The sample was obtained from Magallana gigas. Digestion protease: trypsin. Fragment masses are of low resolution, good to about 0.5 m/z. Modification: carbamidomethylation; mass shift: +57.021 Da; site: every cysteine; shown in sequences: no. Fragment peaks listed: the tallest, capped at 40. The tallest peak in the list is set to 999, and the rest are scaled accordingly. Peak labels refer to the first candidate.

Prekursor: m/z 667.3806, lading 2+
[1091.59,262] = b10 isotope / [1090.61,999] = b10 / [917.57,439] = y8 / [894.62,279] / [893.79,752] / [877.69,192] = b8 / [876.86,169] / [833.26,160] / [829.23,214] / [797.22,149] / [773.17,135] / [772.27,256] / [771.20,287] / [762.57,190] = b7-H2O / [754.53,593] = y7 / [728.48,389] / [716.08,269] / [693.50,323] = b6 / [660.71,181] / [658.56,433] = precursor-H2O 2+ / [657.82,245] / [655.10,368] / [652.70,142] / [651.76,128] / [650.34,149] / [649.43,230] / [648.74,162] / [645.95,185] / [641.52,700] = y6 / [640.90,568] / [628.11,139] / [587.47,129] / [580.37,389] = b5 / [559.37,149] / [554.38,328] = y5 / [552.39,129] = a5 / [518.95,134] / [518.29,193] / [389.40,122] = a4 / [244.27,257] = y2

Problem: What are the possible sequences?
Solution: VGFLYLSPNVPK, confident

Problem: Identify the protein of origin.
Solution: Dynein heavy chain 6, axonemal (CGI_10020015, K1QKN4), residues 220 to 231 (other genes whose proteins hold it: 4).

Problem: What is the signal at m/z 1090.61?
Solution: At m/z 1090.61 the ion is b10, which denotes the first 10 residues (VGFLYLSPNV), charge 1+.

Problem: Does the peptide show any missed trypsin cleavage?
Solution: No, none.

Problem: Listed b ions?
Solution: b5, b6, b8 and b10.